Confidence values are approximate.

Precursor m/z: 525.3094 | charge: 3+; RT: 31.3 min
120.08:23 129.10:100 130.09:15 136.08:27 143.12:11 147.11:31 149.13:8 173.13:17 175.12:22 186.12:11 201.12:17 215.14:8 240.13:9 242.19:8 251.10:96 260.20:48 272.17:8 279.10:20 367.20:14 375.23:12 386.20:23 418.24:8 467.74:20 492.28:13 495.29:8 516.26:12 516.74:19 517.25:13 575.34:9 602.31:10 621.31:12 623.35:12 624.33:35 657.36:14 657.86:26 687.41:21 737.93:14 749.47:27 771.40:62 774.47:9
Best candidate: VTKDGVTVAKSIDLK [0.99]
Precursor mass error: -1.5 ppm; Share of listed intensity explained: 39%; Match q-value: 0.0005; Source protein: 60 kDa heat shock protein, mitochondrial (HSPD1, P10809); Location: 73-87; Stretches of unproven order: D4-V8, A9-K10, S11-D13
Interpreted peaks:
120.08 23 ?
129.10 100 y1-H2O
130.09 15 y1-NH3
136.08 27 ?
143.12 11 ?
147.11 31 y1
149.13 8 ?
173.13 17 a2
175.12 22 ?
186.12 11 ?
201.12 17 b2
215.14 8 ?
240.13 9 ?
242.19 8 y2-H2O
251.10 96 ?
260.20 48 y2
272.17 8 ?
279.10 20 ?
367.20 14 ?
375.23 12 ?
386.20 23 ?
418.24 8 ?
467.74 20 ?
492.28 13 y14³⁺
495.29 8 ?
516.26 12 ?
516.74 19 ?
517.25 13 ?
575.34 9 y5
602.31 10 ?
621.31 12 ?
623.35 12 y12²⁺
624.33 35 ?
657.36 14 ?
657.86 26 b13²⁺
687.41 21 y13²⁺
737.93 14 y14²⁺
749.47 27 ?
771.40 62 ?
774.47 9 y7
Apparently also in the isolation window: DYFEKYGK/2 at m/z 525.25, with b2 279.10, y3 367.20, y4 495.29, y5 624.33, y6 771.40

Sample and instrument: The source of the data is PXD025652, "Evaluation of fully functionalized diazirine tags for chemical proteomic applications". Source species: Homo sapiens. Digest: trypsin. MS2 spectra: HCD, acquired on Orbitrap Fusion Lumos.